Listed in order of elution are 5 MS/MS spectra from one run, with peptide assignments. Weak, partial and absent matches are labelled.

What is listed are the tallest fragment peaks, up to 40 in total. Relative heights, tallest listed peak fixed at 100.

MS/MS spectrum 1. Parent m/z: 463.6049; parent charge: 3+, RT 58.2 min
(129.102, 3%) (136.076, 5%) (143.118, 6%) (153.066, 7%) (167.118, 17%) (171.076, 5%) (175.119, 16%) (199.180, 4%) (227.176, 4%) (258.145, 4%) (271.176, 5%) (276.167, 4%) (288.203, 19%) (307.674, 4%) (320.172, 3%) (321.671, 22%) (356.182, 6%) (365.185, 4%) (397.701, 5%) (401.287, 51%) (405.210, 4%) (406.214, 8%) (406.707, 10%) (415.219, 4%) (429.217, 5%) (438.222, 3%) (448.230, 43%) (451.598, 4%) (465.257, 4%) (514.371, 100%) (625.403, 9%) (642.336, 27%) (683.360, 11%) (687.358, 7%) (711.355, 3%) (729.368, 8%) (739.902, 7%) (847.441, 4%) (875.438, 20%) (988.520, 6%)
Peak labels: 175.12: y1+ +R; 288.20: y2+ +I; 401.29: y3+ +L; 514.37: y4+ +L; 625.40: y5+ +E[Dehydrated]; 320.17: b2+ +RY; 448.23: b3+ +Q; 875.44: b7+; 438.22: b7++; 988.52: b8+ +L; 271.18: y2-NH3+; 429.22: b7-H2O++; 847.44: a7+; 199.18: LL-CO internal; 227.18: LL internal; 136.08: imm. Y
Best match: RYQKSTE[Dehydrated]LLIR
Confidence: 40%
Runners-up: RYQKS[Dehydrated]TELLIR, 25%; RYQKST[Dehydrated]ELLIR, 20%
The peaks do not settle the modification site.

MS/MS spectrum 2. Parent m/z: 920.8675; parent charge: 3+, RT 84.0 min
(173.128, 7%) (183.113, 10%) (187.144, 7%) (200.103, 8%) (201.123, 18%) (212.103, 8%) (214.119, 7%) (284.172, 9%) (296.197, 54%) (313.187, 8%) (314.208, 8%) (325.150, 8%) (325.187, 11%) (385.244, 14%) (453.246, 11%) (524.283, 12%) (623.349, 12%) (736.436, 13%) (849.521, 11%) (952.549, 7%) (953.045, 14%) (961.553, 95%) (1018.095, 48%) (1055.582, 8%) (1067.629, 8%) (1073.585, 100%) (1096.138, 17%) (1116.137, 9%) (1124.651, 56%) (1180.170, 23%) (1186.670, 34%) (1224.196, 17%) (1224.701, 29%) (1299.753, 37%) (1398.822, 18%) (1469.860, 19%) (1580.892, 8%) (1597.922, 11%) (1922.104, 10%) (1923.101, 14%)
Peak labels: 284.17: y2+ +HK; 1073.59: y9+; 1186.67: y10+ +L; 1299.75: y11+ +L; 1398.82: y12+ +V; 1469.86: y13+ +A; 1597.92: y14+ +Q; 1922.10: y17+ +PNI; 961.55: y17++; 1018.10: y18++ +L; 1067.63: y19++ +V; 1096.14: y20++ +G; 1124.65: y21++ +G; 1224.20: y23++ +AQ; 201.12: b2+ +VT; 314.21: b3+ +I; 385.24: b4+ +A; 1055.58: y9-H2O+; 1580.89: y14-NH3+; 952.55: y17-H2O++; 953.05: y17-NH3++; 1116.14: y21-NH3++; 1180.17: y22-NH3++; 183.11: b2-H2O+; 296.20: b3-H2O+; 173.13: a2+; 200.10: AQ internal; 212.10: PN internal; 214.12: GGV internal; 313.19: IAQ internal; 325.19: LPN internal; 453.25: PNIQ internal; 524.28: PNIQA internal; 623.35: PNIQAV internal; 1224.70: y23++ isotope; 1923.10: y17+ isotope
Best match: VTIAQGGVLPNIQAVLLPKKTE[Dehydrated]SHHK
Confidence: 35%
Runners-up: VTIAQGGVLPNIQAVLLPKKTES[Dehydrated]HHK, 25%; VTIAQGGVLPNIQAVLLPKKT[Dehydrated]ESHHK, 25%
The peaks do not settle the modification site.

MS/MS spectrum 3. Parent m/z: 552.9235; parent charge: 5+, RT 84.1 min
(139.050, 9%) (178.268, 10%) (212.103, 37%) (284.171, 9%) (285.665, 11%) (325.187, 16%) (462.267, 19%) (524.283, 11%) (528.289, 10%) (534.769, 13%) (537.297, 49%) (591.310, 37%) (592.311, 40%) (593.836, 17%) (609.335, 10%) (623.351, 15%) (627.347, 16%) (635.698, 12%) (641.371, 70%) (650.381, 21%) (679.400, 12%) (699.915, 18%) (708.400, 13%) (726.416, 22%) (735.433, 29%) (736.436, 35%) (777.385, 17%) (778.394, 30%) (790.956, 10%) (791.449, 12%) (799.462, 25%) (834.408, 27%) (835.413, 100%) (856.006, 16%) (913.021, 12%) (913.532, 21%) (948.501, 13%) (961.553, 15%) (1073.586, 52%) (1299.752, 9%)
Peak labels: 284.17: y2+ +HK; 1073.59: y9+; 537.30: y9++; 593.84: y10++ +L; 1299.75: y11+ +L; 650.38: y11++; 699.92: y12++ +V; 735.43: y13++ +A; 799.46: y14++ +Q; 856.01: y15++ +I; 913.02: y16++ +N; 961.55: y17++ +P; 641.37: y17+++; 627.35: b7+; 726.42: b8+ +V; 528.29: y9-H2O++; 790.96: y14-NH3++; 609.34: b7-H2O+; 708.40: b8-H2O+; 212.10: PN internal; 325.19: LPN internal; 524.28: PNIQA internal; 623.35: PNIQAV internal
Best match: VTIAQGGVLPNIQAVLLPKKTE[Dehydrated]SHHK
Confidence: 15%
Runners-up: VTIAQGGVLPNIQAVLLPKKTES[Dehydrated]HHK, 10%; VTIAQGGVLPNIQAVLLPKKT[Dehydrated]ESHHK, 10%
The peaks do not settle the modification site.

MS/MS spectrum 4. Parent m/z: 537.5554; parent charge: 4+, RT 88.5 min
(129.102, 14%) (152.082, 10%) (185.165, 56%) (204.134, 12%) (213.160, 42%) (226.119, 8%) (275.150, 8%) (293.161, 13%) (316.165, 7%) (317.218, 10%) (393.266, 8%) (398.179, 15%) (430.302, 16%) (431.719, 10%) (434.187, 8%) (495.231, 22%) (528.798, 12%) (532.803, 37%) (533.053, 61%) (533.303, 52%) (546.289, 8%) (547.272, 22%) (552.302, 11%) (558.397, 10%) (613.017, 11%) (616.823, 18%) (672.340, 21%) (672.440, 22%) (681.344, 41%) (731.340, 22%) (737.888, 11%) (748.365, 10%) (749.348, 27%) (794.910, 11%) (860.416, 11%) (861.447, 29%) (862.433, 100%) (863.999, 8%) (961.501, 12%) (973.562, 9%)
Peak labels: no assignments
Best match: unassigned

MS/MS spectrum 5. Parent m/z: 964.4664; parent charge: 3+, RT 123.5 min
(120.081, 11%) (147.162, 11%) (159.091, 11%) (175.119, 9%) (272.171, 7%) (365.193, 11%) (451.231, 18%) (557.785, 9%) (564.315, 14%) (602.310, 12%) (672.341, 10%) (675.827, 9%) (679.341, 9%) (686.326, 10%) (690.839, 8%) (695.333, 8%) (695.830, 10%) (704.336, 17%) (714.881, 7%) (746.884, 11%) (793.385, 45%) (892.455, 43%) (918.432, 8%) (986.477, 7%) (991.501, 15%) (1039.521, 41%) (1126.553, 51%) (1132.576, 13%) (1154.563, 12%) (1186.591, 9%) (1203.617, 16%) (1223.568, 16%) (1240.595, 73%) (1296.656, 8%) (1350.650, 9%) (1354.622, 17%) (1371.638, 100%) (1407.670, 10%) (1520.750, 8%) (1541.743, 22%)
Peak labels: no assignments
Best match: none found

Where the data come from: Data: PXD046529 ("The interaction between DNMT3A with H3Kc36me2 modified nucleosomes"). Organism of origin: Homo sapiens. The sample: material: recombinant DNMT3A1 (1-427) in complex with H3Kc36me2 nucleosomes; treatment: EDC/sulfo-NHS cross-linking; extract: gel bands above DNMT3A1 1-427, tryptic digest. The proteins were cleaved with trypsin. Spectrometer: Orbitrap Fusion Lumos.